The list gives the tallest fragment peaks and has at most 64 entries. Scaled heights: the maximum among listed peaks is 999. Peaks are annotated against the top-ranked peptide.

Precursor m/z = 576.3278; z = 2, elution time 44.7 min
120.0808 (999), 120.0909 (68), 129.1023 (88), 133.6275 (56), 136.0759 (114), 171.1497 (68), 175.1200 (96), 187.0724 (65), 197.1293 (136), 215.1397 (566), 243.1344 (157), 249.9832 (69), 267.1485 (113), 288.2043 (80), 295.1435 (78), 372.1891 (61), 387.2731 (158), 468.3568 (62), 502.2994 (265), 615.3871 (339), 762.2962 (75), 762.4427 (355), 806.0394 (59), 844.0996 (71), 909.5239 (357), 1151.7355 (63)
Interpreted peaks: y1 +R (175.1200) | y2 +L (288.2043) | y3 +V (387.2731) | y4 +D (502.2994) | y5 +L (615.3871) | y7 +FF (909.5239) | b2 +EI (243.1344) | b3-H2O (372.1891) | a2 (215.1397) | int. FF-CO (267.1485) | int. FF (295.1435) | F immonium (120.0808)
Best match: EIFFLDVLR
Posterior probability: 99%
Monoisotopic mass: 1150.6386 Da
Intensity explained: 71%
Cleavages seen: 6 of 8
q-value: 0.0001

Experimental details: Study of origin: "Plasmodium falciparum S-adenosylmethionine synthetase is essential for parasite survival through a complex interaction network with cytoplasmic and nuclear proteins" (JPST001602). Recorded for this sample: organism: Plasmodium falciparum; strain: NF54; extract: streptavidin pull-down of biotinylated proteins; method: nanoLC-MS/MS Orbitrap Exploris 480 DDA positive mode. The proteins were cleaved with trypsin. Fragmentation | HCD.